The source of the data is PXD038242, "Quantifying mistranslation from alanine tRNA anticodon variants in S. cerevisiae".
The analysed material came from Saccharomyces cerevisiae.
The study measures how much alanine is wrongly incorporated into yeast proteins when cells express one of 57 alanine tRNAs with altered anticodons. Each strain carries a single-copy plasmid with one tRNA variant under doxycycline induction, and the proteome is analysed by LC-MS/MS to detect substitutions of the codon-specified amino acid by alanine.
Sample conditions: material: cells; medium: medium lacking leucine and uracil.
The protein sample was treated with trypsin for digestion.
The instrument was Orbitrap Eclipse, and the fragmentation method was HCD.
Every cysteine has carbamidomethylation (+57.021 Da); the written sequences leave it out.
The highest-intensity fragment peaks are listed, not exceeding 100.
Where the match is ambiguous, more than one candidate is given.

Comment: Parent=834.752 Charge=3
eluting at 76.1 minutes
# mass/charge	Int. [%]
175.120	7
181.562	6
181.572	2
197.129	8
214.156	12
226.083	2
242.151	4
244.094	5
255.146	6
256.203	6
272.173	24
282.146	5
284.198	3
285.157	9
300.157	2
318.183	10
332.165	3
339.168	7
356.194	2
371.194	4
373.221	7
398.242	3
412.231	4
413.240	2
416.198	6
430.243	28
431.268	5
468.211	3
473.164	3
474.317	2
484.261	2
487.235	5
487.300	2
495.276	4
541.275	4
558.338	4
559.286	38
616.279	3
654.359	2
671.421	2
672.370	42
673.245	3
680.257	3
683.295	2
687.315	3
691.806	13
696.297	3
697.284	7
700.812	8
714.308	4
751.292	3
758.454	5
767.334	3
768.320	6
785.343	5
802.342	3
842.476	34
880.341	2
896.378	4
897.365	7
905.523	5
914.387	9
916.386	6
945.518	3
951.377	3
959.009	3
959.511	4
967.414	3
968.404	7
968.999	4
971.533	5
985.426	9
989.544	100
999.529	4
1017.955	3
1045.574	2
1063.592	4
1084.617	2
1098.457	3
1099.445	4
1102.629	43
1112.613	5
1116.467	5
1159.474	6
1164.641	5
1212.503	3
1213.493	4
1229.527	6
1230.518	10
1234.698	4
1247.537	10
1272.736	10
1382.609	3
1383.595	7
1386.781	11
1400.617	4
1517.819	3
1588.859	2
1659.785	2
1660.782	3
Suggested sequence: QINENDAEAMNK[Acetyl]IFK[Acetyl]IEGTPR - good
Chemical formula: C107H172N30O37S
Bond coverage: 17 of 20
Precursor neutral mass: 2501.234 Da
Labelled peaks: 175.120 [y1+]; 272.173 [y2+]; 373.221 [y3+]; 430.243 [y4+]; 559.286 [y5+]; 672.370 [y6+]; 842.476 [y7+]; 989.544 [y8+]; 495.276 [y8++]; 1102.629 [y9+]; 1272.736 [y10+]; 1386.781 [y11+]; 1517.819 [y12+]; 1588.859 [y13+]; 242.151 [b2+]; 356.194 [b3+]; 714.308 [b6+]; 785.343 [b7+]; 914.387 [b8+]; 985.426 [b9+]; 1116.467 [b10+]; 1230.518 [b11+]; 1400.617 [b12+]; 700.812 [b12++]; 1660.782 [b14+]; 255.146 [y2-NH3+]; 412.231 [y4-H2O+]; 541.275 [y5-H2O+]; 654.359 [y6-H2O+]; 971.533 [y8-H2O+]; 1084.617 [y9-H2O+]; 339.168 [b3-NH3+]; 468.211 [b4-NH3+]; 696.297 [b6-H2O+]; 697.284 [b6-NH3+]; 767.334 [b7-H2O+]; 768.320 [b7-NH3+]; 896.378 [b8-H2O+]; 897.365 [b8-NH3+]; 967.414 [b9-H2O+]; 968.404 [b9-NH3+]; 1098.457 [b10-H2O+]; 1099.445 [b10-NH3+]; 1212.503 [b11-H2O+]; 1213.493 [b11-NH3+]; 1382.609 [b12-H2O+]; 1383.595 [b12-NH3+]; 691.806 [b12-H2O++]; 214.156 [a2+]; 226.083 [internal NE-H2O]; 244.094 [internal NE]; 256.203 [internal K[Acetyl]I-CO]; 282.146 [internal IEG-H2O]; 284.198 [internal K[Acetyl]I]; 285.157 [internal NK[Acetyl]]; 300.157 [internal IEG]; 318.183 [internal FK[Acetyl]]; 398.242 [internal NK[Acetyl]I]; 413.240 [internal K[Acetyl]IE]; 416.198 [internal MNK[Acetyl]]; 431.268 [internal K[Acetyl]IF]; 473.164 [internal NEND]; 487.235 [internal AMNK[Acetyl]]